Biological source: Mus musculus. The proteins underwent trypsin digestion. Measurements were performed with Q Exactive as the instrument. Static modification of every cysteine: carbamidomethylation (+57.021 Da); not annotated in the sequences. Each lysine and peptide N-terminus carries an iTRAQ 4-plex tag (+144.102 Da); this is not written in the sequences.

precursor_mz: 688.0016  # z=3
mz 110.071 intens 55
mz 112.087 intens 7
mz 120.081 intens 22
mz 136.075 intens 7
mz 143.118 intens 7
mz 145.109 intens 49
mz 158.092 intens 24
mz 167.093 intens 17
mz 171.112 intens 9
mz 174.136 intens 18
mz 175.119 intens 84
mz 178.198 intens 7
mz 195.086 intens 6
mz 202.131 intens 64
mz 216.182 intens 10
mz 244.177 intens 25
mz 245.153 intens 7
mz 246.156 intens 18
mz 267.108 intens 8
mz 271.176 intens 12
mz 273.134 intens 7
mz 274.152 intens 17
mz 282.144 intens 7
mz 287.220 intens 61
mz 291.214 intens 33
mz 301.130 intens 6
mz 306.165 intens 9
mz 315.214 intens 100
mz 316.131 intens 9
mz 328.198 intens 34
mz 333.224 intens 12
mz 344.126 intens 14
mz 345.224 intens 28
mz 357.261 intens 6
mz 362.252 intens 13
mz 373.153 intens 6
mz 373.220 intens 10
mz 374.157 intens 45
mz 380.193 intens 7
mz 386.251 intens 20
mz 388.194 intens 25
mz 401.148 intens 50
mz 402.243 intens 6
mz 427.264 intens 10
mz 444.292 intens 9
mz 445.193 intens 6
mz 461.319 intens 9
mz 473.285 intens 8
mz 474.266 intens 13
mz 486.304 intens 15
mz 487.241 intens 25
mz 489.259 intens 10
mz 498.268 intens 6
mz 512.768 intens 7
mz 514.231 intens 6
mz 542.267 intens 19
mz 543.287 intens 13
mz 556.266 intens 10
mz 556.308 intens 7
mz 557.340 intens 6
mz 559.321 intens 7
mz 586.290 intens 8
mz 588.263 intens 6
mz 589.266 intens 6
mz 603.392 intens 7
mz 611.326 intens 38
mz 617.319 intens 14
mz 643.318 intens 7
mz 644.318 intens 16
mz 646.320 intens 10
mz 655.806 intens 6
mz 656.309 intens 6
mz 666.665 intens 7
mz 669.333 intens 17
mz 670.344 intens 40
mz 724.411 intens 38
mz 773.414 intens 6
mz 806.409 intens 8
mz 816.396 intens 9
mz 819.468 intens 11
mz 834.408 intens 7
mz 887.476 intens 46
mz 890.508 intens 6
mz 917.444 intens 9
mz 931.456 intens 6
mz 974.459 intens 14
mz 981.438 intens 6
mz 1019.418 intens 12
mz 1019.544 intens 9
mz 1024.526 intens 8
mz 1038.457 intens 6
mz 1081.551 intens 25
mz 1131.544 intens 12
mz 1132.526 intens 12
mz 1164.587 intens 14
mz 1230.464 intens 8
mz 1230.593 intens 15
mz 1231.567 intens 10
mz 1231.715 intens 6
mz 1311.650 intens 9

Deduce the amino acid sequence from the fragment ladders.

The precursor's neutral mass is 2060.983 Da, given m/z 688.0016 and charge 3+.

Here is the y series, read from the C-terminus and starting from water plus a proton (19.018):
y1 175.119: +156.101 = R
y2 246.156: +71.037 = A
y3 345.224: +99.068 = V
y4 474.266: +129.042 = E
y5 611.326: +137.060 = H
y6 724.411: +113.085 = L/I
y7 887.476: +163.065 = Y
y8 1024.526: +137.050 = H
y9 1081.551: +57.025 = G
The whole peptide (MH+) lies 980.44 above the last y ion, matching an unresolved gap

b ions, from the N-terminus, starting at a proton (1.007):
b1 274.152: +273.145 = E with the terminal +144.10
b2 388.194: +114.042 = N
b4 586.290: +198.096 = a gap, perhaps P + T
b6 834.408: +248.118 = a gap, perhaps F + T
b7 981.438: +147.030 = M(+15.99)
b8 1038.457: +57.019 = G

Result: EN{198.096}{248.118}M(+15.99)GHYLHEVAR, incomplete where a mass is shown. I and L are not distinguished.

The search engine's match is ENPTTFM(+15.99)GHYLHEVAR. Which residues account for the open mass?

198.096 = PT (calculated 198.100)
248.118 = TF (calculated 248.116)
The whole peptide comes to 2060.986 Da, against 2060.983 measured.

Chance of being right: 0.99
Fragment assignments:
* 175.12 = y(1)
* 110.07 = H immonium
* 145.11 = cleaved tag
* 887.48 = y(7)
* 724.41 = y(6)
* 611.33 = y(5)
* 328.20 = y(3)-NH3
* 345.22 = y(3)
* 388.19 = b(2)
* 1081.55 = y(9)
* 158.09 = y(1)-NH3
* 120.08 = F immonium
* 246.16 = y(2)
* 669.33 = b(5)-H2O
* 274.15 = b(1)
* 1164.59 = y(10)-CH4SO
* 474.27 = y(4)
* 917.44 = b(7)-CH4SO
* 306.17 = y(5)++
* 816.40 = b(6)-H2O
* 1311.65 = y(11)-CH4SO
* 806.41 = a(6)
* 1024.53 = y(8)
* 586.29 = b(4)
* 834.41 = b(6)
* 380.19 = internal LHE
* 666.67 = prec-CH4SO+++
* 512.77 = y(8)++
* 136.08 = Y immonium
* 112.09 = R-NH3 immonium
* 981.44 = b(7)
* 1038.46 = b(8)
* 588.26 = b(9)++